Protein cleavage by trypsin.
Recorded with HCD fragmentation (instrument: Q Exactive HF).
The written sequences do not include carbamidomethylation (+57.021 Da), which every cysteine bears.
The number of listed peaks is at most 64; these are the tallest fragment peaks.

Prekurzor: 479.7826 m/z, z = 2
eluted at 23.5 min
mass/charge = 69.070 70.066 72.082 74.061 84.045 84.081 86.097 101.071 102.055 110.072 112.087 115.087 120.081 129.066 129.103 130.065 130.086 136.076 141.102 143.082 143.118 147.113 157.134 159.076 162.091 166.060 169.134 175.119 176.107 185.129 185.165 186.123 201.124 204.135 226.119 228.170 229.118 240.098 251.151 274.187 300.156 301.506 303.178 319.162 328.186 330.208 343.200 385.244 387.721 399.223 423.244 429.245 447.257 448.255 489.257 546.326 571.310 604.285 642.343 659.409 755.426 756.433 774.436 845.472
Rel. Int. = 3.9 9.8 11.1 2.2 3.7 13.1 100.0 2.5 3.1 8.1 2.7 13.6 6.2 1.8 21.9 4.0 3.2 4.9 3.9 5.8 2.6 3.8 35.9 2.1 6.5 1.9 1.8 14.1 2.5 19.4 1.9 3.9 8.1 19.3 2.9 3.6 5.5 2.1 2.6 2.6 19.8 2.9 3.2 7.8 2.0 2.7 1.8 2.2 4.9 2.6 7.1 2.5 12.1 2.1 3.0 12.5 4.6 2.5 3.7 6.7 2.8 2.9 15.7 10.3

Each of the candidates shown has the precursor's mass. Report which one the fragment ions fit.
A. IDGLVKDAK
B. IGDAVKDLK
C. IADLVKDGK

C = IADLVKDGK. Per candidate, the matched b and y ions number 5 for A, 3 for B and 14 for C.

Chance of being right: 99%
Labelled peaks: 72.08: imm. V, 84.08: imm. K-17, 86.10: imm. L/I, 129.10: y1-18, 130.09: y1-17, 147.11: y1, 157.13: a2, 185.13: b2, 186.12: y2-18, 201.12: internal DL-28, 204.14: y2, 228.17: internal VK, 229.12: internal DL, 300.16: b3, 319.16: y3, 328.19: internal DLV, 330.21: y6^2, 343.20: internal VKD, 387.72: y7^2, 399.22: internal ADLV, 423.24: y8^2, 429.25: y4-18, 447.26: y4, 546.33: y5, 659.41: y6, 755.43: b7, 756.43: y7-18, 774.44: y7, 845.47: y8